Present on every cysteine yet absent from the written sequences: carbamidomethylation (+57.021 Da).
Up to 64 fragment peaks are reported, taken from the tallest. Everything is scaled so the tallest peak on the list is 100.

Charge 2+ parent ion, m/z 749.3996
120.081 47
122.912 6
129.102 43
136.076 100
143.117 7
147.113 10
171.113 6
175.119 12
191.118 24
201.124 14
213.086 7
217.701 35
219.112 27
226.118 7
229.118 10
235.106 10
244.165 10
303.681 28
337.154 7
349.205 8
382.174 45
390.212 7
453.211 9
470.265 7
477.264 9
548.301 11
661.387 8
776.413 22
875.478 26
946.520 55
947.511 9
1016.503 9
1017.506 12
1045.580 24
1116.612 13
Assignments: 147.113 y1 +K, 349.205 y3 +TT, 477.264 y4 +Q, 548.301 y5 +A, 661.387 y6 +L, 776.413 y7 +D, 875.478 y8 +V, 946.520 y9 +A, 1045.580 y10 +V, 1116.612 y11 +A, 219.112 b2 +AF, 382.174 b3 +Y, 453.211 b4 +A, 129.102 y1-H2O, 191.118 a2, 143.117 AV-CO internal, 171.113 AV internal, 201.124 DL-CO internal, 229.118 DL internal, 235.106 YA internal, 120.081 Imm-F, 136.076 Imm-Y
Best match: AFYAVAVDLAQTTK
Posterior probability: 99%
Modifications: none
Elemental formula: C69H108N16O21
Calculated monoisotopic mass: 1496.7875 Da
Matched intensity: 77%
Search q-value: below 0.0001
Protein match: DUF4947 domain-containing protein (IGS65_007105, A0AAX1K200)
Protein positions: 164-177
Protein's organism: Streptococcus mutans
Order not shown by the fragments: A1-F2

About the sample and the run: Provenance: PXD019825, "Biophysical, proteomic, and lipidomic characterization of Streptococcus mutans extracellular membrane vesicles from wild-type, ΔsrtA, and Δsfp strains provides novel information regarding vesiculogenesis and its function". The origin of the sample is Streptococcus mutans serotype C. Recorded for this sample: material: cytoplasmic membrane; medium: Terleckyj defined medium; genotype: wild type. Protein digestion was performed with trypsin. The peptides were measured on Q Exactive HF.